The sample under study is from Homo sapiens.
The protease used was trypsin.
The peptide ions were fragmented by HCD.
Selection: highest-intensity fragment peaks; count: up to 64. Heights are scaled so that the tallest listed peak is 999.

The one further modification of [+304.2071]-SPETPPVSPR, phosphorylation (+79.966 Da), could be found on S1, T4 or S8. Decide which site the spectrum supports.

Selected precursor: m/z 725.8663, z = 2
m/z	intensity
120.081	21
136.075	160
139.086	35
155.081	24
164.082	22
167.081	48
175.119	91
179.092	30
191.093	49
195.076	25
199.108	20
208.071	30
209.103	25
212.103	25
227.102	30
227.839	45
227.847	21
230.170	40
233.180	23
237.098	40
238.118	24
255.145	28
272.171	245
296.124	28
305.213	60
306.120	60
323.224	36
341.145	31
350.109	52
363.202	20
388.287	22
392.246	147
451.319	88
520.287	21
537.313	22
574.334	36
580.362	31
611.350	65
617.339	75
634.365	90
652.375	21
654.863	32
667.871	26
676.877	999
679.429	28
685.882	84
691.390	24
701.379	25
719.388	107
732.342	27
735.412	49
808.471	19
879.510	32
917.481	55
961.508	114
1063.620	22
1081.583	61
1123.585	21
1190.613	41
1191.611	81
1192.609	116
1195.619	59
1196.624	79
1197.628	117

With the modification at S8, the peptide reads [+304.2071]-SPETPPVS[+79.9663]PR. Checked against b4 at 719.388 and y6 at 732.342: S8 fits, no fit for T4. Evidence: b1 at 392.246, b4 at 719.388 and y6 at 732.342. Fits S8. Does not fit S1.

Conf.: very high
Explained peaks: 175.119 (y1); 272.171 (y2); 732.342 (y6); 392.246 (b1); 719.388 (b4); 255.145 (y2-NH3); 537.313 (y5-H3PO4); 634.365 (y6-H3PO4); 735.412 (y7-H3PO4); 961.508 (y9-H3PO4); 701.379 (b4-H2O); 1081.583 (b8-H3PO4); 691.390 (a4); 676.877 (precursor-H3PO4²⁺); 199.108 (int. TP); 227.102 (int. PE); 305.213 (whole tag)